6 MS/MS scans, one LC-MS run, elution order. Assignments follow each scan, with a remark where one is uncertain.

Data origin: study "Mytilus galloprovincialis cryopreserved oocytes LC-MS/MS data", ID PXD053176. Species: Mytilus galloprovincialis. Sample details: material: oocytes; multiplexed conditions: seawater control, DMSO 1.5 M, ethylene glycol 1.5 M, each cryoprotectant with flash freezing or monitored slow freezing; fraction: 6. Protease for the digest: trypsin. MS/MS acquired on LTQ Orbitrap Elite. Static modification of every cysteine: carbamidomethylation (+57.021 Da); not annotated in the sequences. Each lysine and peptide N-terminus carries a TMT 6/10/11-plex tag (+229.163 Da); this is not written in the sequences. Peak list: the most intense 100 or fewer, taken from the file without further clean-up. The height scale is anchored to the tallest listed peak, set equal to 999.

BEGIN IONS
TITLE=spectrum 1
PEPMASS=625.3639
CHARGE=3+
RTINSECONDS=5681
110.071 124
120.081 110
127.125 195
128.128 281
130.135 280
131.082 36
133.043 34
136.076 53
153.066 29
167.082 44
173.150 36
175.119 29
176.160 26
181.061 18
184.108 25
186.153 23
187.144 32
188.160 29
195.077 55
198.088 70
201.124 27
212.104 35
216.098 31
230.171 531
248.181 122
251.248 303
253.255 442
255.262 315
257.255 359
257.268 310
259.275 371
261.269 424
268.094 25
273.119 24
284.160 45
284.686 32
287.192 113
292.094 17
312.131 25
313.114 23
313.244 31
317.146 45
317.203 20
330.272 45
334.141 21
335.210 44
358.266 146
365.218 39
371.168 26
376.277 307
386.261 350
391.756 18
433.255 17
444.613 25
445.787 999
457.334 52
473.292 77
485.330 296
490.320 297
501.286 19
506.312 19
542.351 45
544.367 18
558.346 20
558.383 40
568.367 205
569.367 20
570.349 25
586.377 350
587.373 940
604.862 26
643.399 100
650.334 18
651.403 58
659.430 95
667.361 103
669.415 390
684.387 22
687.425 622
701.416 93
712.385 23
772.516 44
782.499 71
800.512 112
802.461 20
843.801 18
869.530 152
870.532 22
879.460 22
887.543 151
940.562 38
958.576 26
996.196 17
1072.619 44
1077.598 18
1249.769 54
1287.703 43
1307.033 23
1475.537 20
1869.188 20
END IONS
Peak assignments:
* 376.277 = y1 +K
* 490.320 = y2 +N
* 587.373 = y3 +P
* 701.416 = y4 +N
* 802.461 = y5 +T
* 287.192 = b1 +G
* 386.261 = b2 +V
* 485.330 = b3 +V
* 586.377 = b4 +T
* 687.425 = b5 +T
* 800.512 = b6 +I
* 887.543 = b7 +S
* 958.576 = b8 +A
* 1072.619 = b9 +N
* 1287.703 = b11 +TN
* 473.292 = y2-17
* 570.349 = y3-17
* 684.387 = y4-17
* 568.367 = b4-18
* 669.415 = b5-18
* 782.499 = b6-18
* 869.530 = b7-18
* 940.562 = b8-18
* 358.266 = a2
* 457.334 = a3
* 558.383 = a4
* 659.430 = a5
* 772.516 = a6
* 184.108 = internal NP-28
* 198.088 = internal NT-18
* 201.124 = internal VT
* 212.104 = internal NP
* 216.098 = internal NT
* 273.119 = internal SAN
* 230.171 = intact tag
* 127.125 = reporter
* 128.128 = reporter
* 130.135 = reporter
* 569.367 = b4-18 13C
* 870.532 = b7-18 13C
Candidate: GVVTTISANTNPNK
Est. probability: 0.99
Could also be: none close
Modified residues: only the fixed ones | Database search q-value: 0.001 | Peptide ends: one end was not made by the enzyme

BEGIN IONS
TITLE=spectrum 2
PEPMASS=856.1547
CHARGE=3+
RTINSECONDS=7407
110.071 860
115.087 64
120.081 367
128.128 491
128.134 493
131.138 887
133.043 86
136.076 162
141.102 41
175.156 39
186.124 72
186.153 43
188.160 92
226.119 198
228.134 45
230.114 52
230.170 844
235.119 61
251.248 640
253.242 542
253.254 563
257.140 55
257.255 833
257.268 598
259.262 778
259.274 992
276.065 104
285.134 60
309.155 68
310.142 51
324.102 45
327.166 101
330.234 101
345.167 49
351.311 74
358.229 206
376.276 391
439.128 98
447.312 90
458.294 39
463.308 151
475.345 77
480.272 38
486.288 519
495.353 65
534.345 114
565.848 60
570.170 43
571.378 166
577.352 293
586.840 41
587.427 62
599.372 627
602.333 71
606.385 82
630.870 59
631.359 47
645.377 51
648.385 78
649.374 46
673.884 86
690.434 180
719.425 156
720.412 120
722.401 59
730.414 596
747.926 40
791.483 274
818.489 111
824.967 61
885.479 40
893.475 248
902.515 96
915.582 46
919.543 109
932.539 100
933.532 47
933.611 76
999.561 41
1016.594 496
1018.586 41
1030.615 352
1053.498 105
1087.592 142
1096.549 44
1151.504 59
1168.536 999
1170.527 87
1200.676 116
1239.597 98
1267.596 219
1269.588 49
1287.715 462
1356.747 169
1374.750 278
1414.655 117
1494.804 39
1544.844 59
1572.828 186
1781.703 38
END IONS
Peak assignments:
* 376.276 = y1 +K
* 447.312 = y2 +A
* 534.345 = y3 +S
* 648.385 = y4 +N
* 719.425 = y5 +A
* 818.489 = y6 +V
* 932.539 = y7 +N
* 587.427 = b1 +K
* 1030.615 = b5
* 1287.715 = b8 +GAE
* 1374.750 = b9 +S
* 631.359 = y4-17
* 1356.747 = b9-18
* 1087.592 = b17-17^2+
* 120.081 = imm(F)
* 230.170 = intact tag
* 128.128 = reporter
* 128.134 = reporter
* 131.138 = reporter
Candidate: KISQN[Deamidated]GAESFINVANSAK
Est. probability: 0.98
Could also be: none close
Modified residues: deamidation on N5

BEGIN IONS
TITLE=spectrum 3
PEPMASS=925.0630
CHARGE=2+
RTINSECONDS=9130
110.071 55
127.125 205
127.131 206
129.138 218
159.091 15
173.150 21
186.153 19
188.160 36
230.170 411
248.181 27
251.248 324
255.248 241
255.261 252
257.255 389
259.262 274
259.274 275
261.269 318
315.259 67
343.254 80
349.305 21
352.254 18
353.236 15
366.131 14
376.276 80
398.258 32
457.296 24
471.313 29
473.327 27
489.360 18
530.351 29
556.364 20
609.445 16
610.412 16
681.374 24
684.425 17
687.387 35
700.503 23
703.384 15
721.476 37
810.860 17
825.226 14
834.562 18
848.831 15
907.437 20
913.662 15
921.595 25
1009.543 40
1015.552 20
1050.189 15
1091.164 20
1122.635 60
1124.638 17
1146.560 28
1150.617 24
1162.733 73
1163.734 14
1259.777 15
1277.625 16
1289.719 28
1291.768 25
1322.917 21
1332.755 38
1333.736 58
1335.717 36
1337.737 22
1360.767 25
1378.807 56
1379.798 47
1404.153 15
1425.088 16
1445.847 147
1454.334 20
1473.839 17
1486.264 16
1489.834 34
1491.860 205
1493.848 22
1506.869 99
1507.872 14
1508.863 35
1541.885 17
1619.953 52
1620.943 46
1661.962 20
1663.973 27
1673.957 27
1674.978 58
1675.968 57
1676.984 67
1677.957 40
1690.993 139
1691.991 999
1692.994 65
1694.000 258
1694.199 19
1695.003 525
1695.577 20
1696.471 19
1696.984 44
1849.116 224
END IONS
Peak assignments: -
Candidate: unknown

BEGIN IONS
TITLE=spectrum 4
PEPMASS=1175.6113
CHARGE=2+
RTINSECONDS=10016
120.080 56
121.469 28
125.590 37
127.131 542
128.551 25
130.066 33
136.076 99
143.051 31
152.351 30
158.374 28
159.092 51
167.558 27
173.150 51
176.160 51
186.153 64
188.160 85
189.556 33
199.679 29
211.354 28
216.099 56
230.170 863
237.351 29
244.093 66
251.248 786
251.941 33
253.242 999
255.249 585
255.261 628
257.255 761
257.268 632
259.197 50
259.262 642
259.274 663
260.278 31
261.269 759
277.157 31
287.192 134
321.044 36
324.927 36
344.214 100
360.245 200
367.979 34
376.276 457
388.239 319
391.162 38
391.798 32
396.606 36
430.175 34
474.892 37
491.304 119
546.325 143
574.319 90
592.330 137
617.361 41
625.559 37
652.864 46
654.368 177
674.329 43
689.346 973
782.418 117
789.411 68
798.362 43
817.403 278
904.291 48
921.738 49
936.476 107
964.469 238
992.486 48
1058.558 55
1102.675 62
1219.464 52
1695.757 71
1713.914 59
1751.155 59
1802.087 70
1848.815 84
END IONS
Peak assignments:
* 376.276 = y1 +K
* 491.304 = y2 +D
* 654.368 = y3 +Y
* 782.418 = y4 +Q
* 287.192 = b1 +G
* 388.239 = b2 +T
* 574.319 = b3 +W
* 689.346 = b4 +N[Deamidated]
* 817.403 = b5 +Q
* 964.469 = b6 +F
* 259.197 = a1
* 360.245 = a2
* 546.325 = a3
* 789.411 = a5
* 936.476 = a6
* 216.099 = internal SGA
* 391.162 = internal N[Deamidated]QF
* 430.175 = internal WN[Deamidated]Q
* 120.080 = imm(F)
* 136.076 = imm(Y)
* 159.092 = imm(W)
* 230.170 = intact tag
* 127.131 = reporter
Candidate: GTWN[Deamidated]QFLSGAYLQYDK
Est. probability: 0.99
Could also be: none close
Modified residues: deamidation on N4 | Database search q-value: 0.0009

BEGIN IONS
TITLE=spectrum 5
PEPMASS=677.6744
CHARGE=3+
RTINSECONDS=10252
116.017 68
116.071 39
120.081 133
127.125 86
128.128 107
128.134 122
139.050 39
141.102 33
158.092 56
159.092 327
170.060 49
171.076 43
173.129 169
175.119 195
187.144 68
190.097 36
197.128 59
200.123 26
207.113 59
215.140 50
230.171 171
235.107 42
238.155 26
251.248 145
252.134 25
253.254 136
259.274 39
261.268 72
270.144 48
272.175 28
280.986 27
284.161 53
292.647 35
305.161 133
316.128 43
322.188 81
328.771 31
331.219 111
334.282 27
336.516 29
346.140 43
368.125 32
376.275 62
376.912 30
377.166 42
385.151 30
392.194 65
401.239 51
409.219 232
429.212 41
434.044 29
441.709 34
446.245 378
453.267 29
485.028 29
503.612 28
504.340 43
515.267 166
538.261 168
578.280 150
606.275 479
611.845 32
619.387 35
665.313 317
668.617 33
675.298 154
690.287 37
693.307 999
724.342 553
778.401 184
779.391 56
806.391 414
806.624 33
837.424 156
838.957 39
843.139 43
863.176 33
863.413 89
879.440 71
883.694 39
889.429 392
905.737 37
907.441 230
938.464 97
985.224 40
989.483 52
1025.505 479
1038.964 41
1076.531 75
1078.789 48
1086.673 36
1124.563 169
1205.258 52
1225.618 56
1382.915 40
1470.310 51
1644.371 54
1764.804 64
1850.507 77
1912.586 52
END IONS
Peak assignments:
* 175.119 = y1 +R
* 322.188 = y2 +F
* 409.219 = y3 +S
* 538.261 = y4 +E
* 724.342 = y5 +W
* 837.424 = y6 +L
* 938.464 = y7 +T
* 1025.505 = y8 +S
* 1124.563 = y9 +V
* 1225.618 = y10 +T
* 331.219 = b1 +T
* 446.245 = b2 +D
* 606.275 = b3 +C
* 693.307 = b4 +S
* 806.391 = b5 +L
* 907.441 = b6 +T
* 158.092 = y1-17
* 305.161 = y2-17
* 392.194 = y3-17
* 675.298 = b4-18
* 889.429 = b6-18
* 578.280 = a3
* 665.313 = a4
* 778.401 = a5
* 879.440 = a6
* 187.144 = internal LT-28
* 197.128 = internal LT-18
* 207.113 = internal SF-28
* 215.140 = internal LT
* 235.107 = internal SF
* 316.128 = internal WE
* 401.239 = internal SLTV
* 429.212 = internal LWE
* 120.081 = imm(F)
* 159.092 = imm(W)
* 230.171 = intact tag
* 127.125 = reporter
* 128.128 = reporter
* 128.134 = reporter
Candidate: TDCSLTVSTLWESFR
Est. probability: 0.75
Could also be: none close

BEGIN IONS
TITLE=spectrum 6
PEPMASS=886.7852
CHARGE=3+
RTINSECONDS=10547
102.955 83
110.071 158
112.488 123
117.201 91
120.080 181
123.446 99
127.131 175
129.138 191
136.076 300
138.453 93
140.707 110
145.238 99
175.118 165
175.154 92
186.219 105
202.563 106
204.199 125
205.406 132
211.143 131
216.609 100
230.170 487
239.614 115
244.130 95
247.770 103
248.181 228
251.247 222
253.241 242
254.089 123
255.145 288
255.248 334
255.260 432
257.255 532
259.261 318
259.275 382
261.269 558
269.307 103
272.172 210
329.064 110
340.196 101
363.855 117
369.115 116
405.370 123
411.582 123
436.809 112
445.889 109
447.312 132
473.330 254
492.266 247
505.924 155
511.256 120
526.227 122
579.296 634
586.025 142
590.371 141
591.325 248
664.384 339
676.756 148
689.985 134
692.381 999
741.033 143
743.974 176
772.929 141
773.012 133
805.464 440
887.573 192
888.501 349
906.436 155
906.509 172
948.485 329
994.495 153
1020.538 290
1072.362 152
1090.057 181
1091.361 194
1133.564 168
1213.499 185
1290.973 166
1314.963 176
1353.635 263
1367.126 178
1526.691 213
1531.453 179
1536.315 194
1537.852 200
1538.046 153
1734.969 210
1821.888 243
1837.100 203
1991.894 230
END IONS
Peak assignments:
* 175.118 = y1 +R
* 272.172 = y2 +P
* 591.325 = y5 +FTA
* 948.485 = y9
* 1133.564 = y11 +NA
* 1353.635 = y13 +GY
* 492.266 = b2 +FD
* 579.296 = b3 +S
* 692.381 = b4 +I
* 805.464 = b5 +L
* 906.509 = b6 +T
* 255.145 = y2-17
* 888.501 = b6-18
* 664.384 = a4
* 244.130 = internal SGV
* 120.080 = imm(F)
* 136.076 = imm(Y)
* 230.170 = intact tag
* 127.131 = reporter
* 129.138 = reporter
Candidate: FDSILTNIGN[Deamidated]GYNANSGVFTAPR
Est. probability: 0.90
Could also be: none close
Modified residues: deamidation on N10